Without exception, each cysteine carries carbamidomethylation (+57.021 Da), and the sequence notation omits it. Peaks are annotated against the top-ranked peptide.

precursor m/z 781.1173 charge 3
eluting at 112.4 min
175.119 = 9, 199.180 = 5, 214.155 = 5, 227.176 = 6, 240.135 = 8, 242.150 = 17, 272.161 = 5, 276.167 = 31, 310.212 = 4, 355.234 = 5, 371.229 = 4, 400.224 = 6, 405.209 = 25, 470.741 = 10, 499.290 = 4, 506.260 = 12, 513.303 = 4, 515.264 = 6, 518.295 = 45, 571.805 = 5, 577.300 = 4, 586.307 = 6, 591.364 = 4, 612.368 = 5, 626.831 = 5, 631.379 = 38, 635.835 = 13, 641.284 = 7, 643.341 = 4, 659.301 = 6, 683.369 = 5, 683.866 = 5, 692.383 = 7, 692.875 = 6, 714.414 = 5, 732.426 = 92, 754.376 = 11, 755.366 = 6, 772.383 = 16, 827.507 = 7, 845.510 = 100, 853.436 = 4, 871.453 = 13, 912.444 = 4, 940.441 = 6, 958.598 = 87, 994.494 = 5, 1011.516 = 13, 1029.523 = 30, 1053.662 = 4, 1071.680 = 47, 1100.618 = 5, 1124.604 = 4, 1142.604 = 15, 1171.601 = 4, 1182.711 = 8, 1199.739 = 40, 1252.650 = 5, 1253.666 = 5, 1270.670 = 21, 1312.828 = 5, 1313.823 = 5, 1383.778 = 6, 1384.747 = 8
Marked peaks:
y7	845.51
y6	732.43
y8	958.60
y9	1071.68
y4	518.30
y10	1199.74
y5	631.38
y2	276.17
b10	1029.52
y3	405.21
b12	1270.67
int IQ	242.15
b7	772.38
b11	1142.60
b10-H2O	1011.52
b8	871.45
b12 2+	635.84
b10-H2O 2+	506.26
b7-H2O	754.38
b9-H2O 2+	470.74
y1	175.12
b2-H2O	240.14
y10-NH3	1182.71
b13 2+	692.38
b6-H2O	641.28
y7-H2O	827.51
b6	659.30
int IL	227.18
b10 2+	515.26
int SAI	272.16
y6-H2O	714.41
y11 13C	1313.82
int IL-CO	199.18
b12-H2O 2+	626.83
int IQ-CO	214.16
y11	1312.83
b13-NH3 2+	683.87
b11 2+	571.81
int IQI	355.23
b13-H2O 2+	683.37
b12-H2O	1252.65
b8-H2O	853.44
int SAIV	371.23
b11-H2O	1124.60
y10-H2O 2+	591.36
y9-H2O	1053.66
Assignment: EKNESAIVSAIQILLTLLETR (secure, 99%)
Calculated monoisotopic mass: 2340.3264 Da
Precursor error: +1.6 ppm
Matched intensity: 90%
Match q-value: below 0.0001
Species: Homo sapiens
Order not shown by the fragments: E1-A6, S9-A10

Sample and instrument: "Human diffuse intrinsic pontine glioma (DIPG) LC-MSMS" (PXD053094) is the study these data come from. Derived from Homo sapiens. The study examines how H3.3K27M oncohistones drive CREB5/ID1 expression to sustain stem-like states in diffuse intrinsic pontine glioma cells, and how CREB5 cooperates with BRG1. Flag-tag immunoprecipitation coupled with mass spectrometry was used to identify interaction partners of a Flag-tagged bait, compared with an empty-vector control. Conditions of this sample: material: anti-Flag immunoprecipitate from whole-cell lysate; extract: Flag affinity pull-down, SDS-PAGE gel bands. Proteins were proteolysed with trypsin. Acquired on Q Exactive HF with HCD.